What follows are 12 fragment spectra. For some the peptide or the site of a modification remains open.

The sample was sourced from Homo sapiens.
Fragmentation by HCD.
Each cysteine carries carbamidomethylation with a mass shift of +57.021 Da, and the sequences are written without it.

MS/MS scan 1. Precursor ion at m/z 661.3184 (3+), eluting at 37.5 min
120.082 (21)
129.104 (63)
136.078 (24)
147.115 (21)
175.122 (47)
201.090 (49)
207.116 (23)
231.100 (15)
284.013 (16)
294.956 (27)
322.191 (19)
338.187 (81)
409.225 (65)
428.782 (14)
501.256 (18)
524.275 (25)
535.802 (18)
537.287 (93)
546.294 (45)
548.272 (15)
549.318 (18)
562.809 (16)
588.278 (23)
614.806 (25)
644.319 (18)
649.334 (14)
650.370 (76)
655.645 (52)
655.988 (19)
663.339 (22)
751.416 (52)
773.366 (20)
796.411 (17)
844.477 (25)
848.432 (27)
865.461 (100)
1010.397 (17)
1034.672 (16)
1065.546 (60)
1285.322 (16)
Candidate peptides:
* EMLQREEAENTLQSFR isolated at M+1	85%
* other	15%
Measured neutral mass: 1980.933 Da (M+1 peak) | Order not fixed by the main ion series: E1-E7, A8-E9
Peak labels:
* 120.08 = imm. F
* 175.12 = y1
* 201.09 = int. EA
* 322.19 = y2
* 409.23 = y3
* 524.28 = y9-H2O²⁺
* 537.29 = y4
* 650.37 = y5
* 751.42 = y6
* 848.43 = y7-NH3
* 865.46 = y7
* 1065.55 = y9

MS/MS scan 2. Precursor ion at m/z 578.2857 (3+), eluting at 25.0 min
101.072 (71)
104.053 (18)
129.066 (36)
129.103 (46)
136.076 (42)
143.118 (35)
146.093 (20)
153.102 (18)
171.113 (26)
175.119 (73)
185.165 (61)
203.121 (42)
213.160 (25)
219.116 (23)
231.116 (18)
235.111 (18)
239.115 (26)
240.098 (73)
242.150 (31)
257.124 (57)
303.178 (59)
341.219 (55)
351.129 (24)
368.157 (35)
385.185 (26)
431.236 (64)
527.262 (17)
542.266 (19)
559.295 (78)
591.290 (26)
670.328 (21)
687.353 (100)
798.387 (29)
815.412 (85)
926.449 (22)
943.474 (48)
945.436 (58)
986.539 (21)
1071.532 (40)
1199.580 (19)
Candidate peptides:
* YLQEQQQQQQQRQ	99%
Precursor error: +3.7 ppm | Measured neutral mass: 1731.835 Da | Order not fixed by the main ion series: Y1-E4, R12-Q13
Peak labels:
* 101.07 = imm. Q
* 129.07 = y1-H2O
* 136.08 = imm. Y
* 303.18 = y2
* 385.19 = int. QQQ
* 431.24 = y3
* 542.27 = y4-NH3
* 559.30 = y4
* 670.33 = y5-NH3
* 687.35 = y5
* 798.39 = y6-NH3
* 815.41 = y6
* 926.45 = y7-NH3
* 943.47 = y7
* 1071.53 = y8
* 1199.58 = y9

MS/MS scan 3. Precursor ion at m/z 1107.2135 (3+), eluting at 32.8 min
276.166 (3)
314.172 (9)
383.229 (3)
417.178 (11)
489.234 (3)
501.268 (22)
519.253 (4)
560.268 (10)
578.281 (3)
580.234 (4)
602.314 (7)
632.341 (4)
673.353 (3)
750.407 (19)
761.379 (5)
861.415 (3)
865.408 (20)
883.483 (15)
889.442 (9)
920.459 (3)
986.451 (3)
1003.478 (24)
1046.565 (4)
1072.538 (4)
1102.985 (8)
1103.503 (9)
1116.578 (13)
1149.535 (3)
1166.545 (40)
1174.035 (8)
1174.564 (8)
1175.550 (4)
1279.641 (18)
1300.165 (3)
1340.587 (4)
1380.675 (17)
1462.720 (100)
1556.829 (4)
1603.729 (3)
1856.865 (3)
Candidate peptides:
* [+43.0058]-QYQKWDKMRRALEYTIYNQELNETR	90%
Precursor error: -0.5 ppm | Measured neutral mass: 3318.619 Da | Order not fixed by the main ion series: Q1-Y14, N22-E23, T24-R25
Peak labels:
* 276.17 = y2
* 314.17 = int. ALE
* 519.25 = y4
* 632.34 = y5
* 761.38 = y6
* 889.44 = y7
* 920.46 = y15-NH3²⁺
* 986.45 = y8-NH3
* 1003.48 = y8
* 1149.54 = y9-NH3
* 1166.55 = y9
* 1279.64 = y10
* 1380.68 = y11

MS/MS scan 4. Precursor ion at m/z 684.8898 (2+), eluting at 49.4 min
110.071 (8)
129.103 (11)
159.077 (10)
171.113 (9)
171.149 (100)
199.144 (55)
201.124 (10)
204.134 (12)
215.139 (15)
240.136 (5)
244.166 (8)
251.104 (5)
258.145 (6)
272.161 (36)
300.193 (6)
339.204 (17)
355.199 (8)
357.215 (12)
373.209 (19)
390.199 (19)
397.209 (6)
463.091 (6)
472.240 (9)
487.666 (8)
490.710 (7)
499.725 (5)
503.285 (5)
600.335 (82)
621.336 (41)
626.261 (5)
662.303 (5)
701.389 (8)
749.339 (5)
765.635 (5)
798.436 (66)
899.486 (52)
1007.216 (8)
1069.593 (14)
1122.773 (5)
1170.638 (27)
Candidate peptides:
* VVTGITPTPLGEGK	99%
Precursor error: -0.7 ppm | Measured neutral mass: 1367.765 Da | Order not fixed by the main ion series: G11-E12, G13-K14
Peak labels:
* 129.10 = y1-H2O
* 159.08 = int. TG
* 171.11 = int. GI
* 171.15 = a2
* 199.14 = b2
* 201.12 = int. VT
* 204.13 = y2
* 215.14 = int. IT
* 240.14 = int. VTG-H2O
* 258.15 = int. VTG
* 272.16 = int. TGI
* 300.19 = b3
* 339.20 = b4-H2O
* 357.22 = b4
* 373.21 = int. TGIT
* 390.20 = y4
* 397.21 = int. TPTP
* 503.29 = y5
* 600.34 = y6
* 701.39 = y7
* 798.44 = y8
* 899.49 = y9
* 1069.59 = y11
* 1170.64 = y12

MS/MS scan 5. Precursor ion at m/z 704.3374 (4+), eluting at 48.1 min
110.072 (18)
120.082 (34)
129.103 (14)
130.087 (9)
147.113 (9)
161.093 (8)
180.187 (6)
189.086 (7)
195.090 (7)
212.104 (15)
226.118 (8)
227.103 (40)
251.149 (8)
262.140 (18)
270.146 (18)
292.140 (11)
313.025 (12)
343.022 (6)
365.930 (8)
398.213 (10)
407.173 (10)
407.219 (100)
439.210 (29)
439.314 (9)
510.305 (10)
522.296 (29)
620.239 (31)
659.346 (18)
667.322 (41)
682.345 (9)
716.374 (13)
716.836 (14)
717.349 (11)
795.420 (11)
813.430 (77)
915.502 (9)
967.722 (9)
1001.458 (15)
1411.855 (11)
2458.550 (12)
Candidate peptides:
* TSVLHNDKEFPNPEMFDPGHFLDK	90%
Precursor error: +3.0 ppm | Measured neutral mass: 2813.320 Da | Order not fixed by the main ion series: T1-S2, V3-N12, P13-D17, F21-L22
Peak labels:
* 110.07 = imm. H
* 120.08 = imm. F
* 129.10 = y1-H2O
* 130.09 = y1-NH3
* 147.11 = y1
* 161.09 = a2
* 189.09 = b2
* 212.10 = int. PN
* 227.10 = int. PE
* 251.15 = int. LH
* 262.14 = y2
* 270.15 = b3-H2O
* 292.14 = int. PGH
* 398.21 = y7-H2O²⁺
* 407.22 = y7²⁺
* 439.21 = int. PGHF
* 522.30 = y4
* 620.24 = int. PEMFD
* 659.35 = y5
* 667.32 = int. PGHFLD
* 716.37 = y6
* 716.84 = y12²⁺
* 795.42 = y7-H2O
* 813.43 = y7
* 1001.46 = b17²⁺

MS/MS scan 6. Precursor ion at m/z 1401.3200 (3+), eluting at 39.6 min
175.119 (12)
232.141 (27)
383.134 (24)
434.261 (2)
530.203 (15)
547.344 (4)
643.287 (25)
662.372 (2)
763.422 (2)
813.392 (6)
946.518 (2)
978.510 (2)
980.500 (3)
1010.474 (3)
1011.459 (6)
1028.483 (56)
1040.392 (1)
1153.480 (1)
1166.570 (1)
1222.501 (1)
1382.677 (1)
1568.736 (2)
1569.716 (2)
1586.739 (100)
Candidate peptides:
* EESYDMESVLRNLGMTDAFELGKADFSGMSQTDLSLSK	60%
* other	40%
Measured neutral mass: 4200.938 Da
Peak labels:
* 434.26 = y4
* 547.34 = y5
* 662.37 = y6
* 763.42 = y7
* 978.51 = y9
* 1166.57 = y11
* 1568.74 = y15-H2O
* 1569.72 = y15-NH3
* 1586.74 = y15

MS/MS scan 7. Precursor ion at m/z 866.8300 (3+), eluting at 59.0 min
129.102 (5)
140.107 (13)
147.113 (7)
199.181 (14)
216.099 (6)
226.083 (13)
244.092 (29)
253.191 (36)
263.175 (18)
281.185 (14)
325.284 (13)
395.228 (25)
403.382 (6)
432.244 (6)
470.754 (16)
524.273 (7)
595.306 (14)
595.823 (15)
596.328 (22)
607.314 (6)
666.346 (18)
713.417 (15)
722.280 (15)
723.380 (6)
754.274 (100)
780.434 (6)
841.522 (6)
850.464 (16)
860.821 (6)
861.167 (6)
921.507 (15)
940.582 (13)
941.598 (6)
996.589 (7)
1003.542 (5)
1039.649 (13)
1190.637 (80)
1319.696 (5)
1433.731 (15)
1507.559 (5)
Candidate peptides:
* TIAGLNVLRIINEPTAAAIAYGLDK isolated at M+1	90%
Measured neutral mass: 2597.468 Da (M+1 peak) | Order not fixed by the main ion series: T1-I11, N12-E13, P14-A16, A18-I19, G22-D24
Peak labels:
* 129.10 = y1-H2O
* 147.11 = y1
* 432.24 = y4
* 595.31 = y5
* 595.82 = y12²⁺
* 596.33 = y12²⁺ iso1
* 666.35 = y6
* 850.46 = y8
* 860.82 = parent-NH3³⁺
* 921.51 = y9
* 1190.64 = y12
* 1433.73 = y14

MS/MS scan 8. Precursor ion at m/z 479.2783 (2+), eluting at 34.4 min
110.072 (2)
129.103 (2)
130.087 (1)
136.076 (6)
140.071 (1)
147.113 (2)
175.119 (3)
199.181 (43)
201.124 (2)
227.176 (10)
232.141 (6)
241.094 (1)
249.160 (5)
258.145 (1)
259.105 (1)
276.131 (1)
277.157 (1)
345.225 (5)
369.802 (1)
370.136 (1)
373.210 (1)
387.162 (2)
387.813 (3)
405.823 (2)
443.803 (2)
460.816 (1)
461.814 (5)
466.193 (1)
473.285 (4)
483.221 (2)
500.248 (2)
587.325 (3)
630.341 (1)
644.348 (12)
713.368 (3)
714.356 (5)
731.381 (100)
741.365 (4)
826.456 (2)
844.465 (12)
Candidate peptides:
* ILSGNQLGR	99%
Precursor error: +1.8 ppm | Measured neutral mass: 956.542 Da | Order not fixed by the main ion series: none
Peak labels:
* 175.12 = y1
* 199.18 = a2
* 201.12 = int. LS
* 227.18 = b2
* 232.14 = y2
* 241.09 = int. SGN-H2O
* 258.15 = int. LSG
* 259.11 = int. SGN
* 345.23 = y3
* 387.16 = int. SGNQ
* 473.29 = y4
* 587.33 = y5
* 644.35 = y6
* 713.37 = y7-H2O
* 714.36 = y7-NH3
* 731.38 = y7
* 826.46 = y8-H2O
* 844.47 = y8

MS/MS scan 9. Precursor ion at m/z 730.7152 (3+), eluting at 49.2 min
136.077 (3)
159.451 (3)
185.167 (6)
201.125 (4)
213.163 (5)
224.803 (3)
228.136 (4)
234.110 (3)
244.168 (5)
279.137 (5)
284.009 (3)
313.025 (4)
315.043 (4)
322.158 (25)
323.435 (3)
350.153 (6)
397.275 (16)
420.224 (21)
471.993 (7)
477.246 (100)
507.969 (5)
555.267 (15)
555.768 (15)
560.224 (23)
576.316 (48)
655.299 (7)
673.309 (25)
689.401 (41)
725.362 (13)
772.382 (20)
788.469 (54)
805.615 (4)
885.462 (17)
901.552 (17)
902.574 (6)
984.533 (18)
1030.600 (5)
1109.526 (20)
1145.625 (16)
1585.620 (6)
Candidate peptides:
* [+43.0058]-DSDLKKSDIDEIVLVGGSTR	90%
Precursor error: +2.8 ppm | Measured neutral mass: 2189.124 Da | Order not fixed by the main ion series: D1-I9, G17-R20
Peak labels:
* 185.17 = int. IV-CO
* 213.16 = int. IV
* 420.22 = y4
* 477.25 = y5
* 576.32 = y6
* 689.40 = y7
* 788.47 = y8
* 901.55 = y9
* 1030.60 = y10
* 1145.63 = y11

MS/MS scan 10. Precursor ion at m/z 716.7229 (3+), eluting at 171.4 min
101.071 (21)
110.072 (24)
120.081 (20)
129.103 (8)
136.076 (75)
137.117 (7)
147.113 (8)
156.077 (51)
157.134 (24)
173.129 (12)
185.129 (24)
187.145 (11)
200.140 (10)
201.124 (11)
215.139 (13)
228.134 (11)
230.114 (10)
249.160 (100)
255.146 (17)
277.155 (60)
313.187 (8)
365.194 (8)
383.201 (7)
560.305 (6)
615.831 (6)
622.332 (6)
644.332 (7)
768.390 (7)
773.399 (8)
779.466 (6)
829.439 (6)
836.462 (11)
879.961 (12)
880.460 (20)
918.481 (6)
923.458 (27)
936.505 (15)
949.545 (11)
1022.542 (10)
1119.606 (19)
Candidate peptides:
* IYITLTGVHQVPTENVQVH	99%
Precursor error: +4.4 ppm | Measured neutral mass: 2147.147 Da | Order not fixed by the main ion series: I1-Y2, L5-V8, H9-V11, P12-V16
Peak labels:
* 101.07 = imm. Q
* 110.07 = imm. H
* 136.08 = imm. Y
* 156.08 = y1
* 187.15 = int. IT-CO
* 200.14 = int. QV-CO
* 215.14 = int. IT
* 228.13 = int. QV
* 249.16 = a2
* 255.15 = y2
* 277.16 = b2
* 365.19 = y3-H2O
* 383.20 = y3
* 644.33 = y11²⁺
* 829.44 = y15²⁺
* 879.96 = y16²⁺
* 880.46 = y16²⁺ iso1
* 923.46 = y8
* 936.51 = y17²⁺

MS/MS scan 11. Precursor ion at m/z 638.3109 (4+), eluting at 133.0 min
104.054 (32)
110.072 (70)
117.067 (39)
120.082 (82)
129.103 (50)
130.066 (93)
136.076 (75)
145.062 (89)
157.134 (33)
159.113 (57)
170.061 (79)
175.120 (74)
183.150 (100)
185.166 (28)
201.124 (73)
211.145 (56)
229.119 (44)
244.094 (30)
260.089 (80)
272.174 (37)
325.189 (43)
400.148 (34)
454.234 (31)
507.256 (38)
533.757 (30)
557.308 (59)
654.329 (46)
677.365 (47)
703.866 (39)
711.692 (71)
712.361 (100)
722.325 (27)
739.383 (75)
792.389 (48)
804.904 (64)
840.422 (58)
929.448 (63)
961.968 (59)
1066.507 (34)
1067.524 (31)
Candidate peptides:
* SGDSAPLNEAMAVLQHHDAVSGTSR	99%
Precursor error: +8.5 ppm | Measured neutral mass: 2549.214 Da | Order not fixed by the main ion series: S1-G2, S4-A5, P6-L7, N8-E9, L14-Q15, A19-V20, S21-S24
Peak labels:
* 104.05 = imm. M
* 110.07 = imm. H
* 117.07 = a2
* 145.06 = b2
* 175.12 = y1
* 183.15 = int. PL-CO
* 211.15 = int. PL
* 244.09 = int. NE
* 260.09 = b3
* 325.19 = int. PLN
* 400.15 = b5-H2O
* 454.23 = int. PLNE
* 507.26 = y5
* 533.76 = y10²⁺
* 654.33 = y12²⁺
* 677.37 = y7
* 703.87 = y13²⁺
* 711.69 = y20³⁺
* 739.38 = y14²⁺
* 792.39 = y8
* 804.90 = y15²⁺
* 840.42 = y16²⁺
* 929.45 = y9
* 961.97 = y18²⁺
* 1066.51 = y10

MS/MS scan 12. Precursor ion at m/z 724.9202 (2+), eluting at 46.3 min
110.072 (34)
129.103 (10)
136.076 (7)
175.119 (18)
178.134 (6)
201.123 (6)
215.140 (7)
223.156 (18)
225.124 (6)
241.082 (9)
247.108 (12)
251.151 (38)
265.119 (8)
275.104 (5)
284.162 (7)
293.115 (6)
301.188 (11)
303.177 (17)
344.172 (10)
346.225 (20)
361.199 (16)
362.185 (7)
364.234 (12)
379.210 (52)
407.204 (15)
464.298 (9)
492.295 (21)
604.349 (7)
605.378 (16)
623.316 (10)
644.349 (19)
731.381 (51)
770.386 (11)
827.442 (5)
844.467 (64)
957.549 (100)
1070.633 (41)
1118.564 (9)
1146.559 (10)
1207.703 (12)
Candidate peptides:
* LQHLILSGNQLGR	99%
Precursor error: -0.1 ppm | Measured neutral mass: 1447.826 Da | Order not fixed by the main ion series: L1-Q2, G8-G12
Peak labels:
* 110.07 = imm. H
* 175.12 = y1
* 201.12 = int. LS
* 223.16 = int. HL-CO
* 225.12 = b2-NH3
* 251.15 = int. HL
* 361.20 = b3-H2O
* 362.19 = b3-NH3
* 364.23 = int. HLI
* 379.21 = b3
* 464.30 = a4
* 492.30 = b4
* 604.35 = y11²⁺
* 605.38 = b5
* 644.35 = y6
* 731.38 = y7
* 827.44 = y8-NH3
* 844.47 = y8
* 957.55 = y9
* 1070.63 = y10
* 1207.70 = y11